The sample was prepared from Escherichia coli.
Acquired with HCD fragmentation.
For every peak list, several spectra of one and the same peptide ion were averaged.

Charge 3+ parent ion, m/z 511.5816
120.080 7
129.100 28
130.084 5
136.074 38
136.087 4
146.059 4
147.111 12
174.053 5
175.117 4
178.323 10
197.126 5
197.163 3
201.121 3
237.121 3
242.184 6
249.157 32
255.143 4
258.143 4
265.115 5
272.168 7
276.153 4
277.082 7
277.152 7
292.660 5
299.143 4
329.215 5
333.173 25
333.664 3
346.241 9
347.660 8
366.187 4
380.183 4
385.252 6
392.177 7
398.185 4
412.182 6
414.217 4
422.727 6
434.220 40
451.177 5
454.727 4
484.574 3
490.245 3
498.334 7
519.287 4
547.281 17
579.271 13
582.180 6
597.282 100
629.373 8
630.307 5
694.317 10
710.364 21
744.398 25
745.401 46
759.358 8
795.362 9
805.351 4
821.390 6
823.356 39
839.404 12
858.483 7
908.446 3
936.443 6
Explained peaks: 147.11 -> y1, 276.15 -> y2, 333.17 -> y3, 434.22 -> y4, 597.28 -> y5, 299.14 -> y5++, 710.36 -> y6, 839.40 -> y7, 242.18 -> b2, 329.22 -> b3, 547.28 -> b4, 694.32 -> b5, 347.66 -> b5++, 823.36 -> b6, 412.18 -> b6++, 936.44 -> b7, 129.10 -> y1-H2O, 130.08 -> y1-NH3, 258.14 -> y2-H2O, 579.27 -> y5-H2O, 821.39 -> y7-H2O, 759.36 -> b6-CH4SO, 805.35 -> b6-H2O, 519.29 -> a4, 795.36 -> a6, 908.45 -> a7, 490.25 -> p-CH4SO+++, 201.12 -> int. IS, 237.12 -> int. YT-CO, 249.16 -> int. IY-CO, 265.12 -> int. YT, 277.08 -> int. M(ox)E, 277.15 -> int. IY, 451.18 -> int. YTGE, 582.18 -> int. SW(diox)M(ox)E, 136.07 -> Y immonium
Likeliest peptide: KISW(diox)M(ox)EIYTGEK (99%)
Mods: dioxidation on W4 and oxidation on M5
Matched intensity: 71%
Protein: Isocitrate dehydrogenase [NADP] (icd, P08200)
Position in protein: 62-73
Species: Escherichia coli
Residues the ladder does not order: K1-I2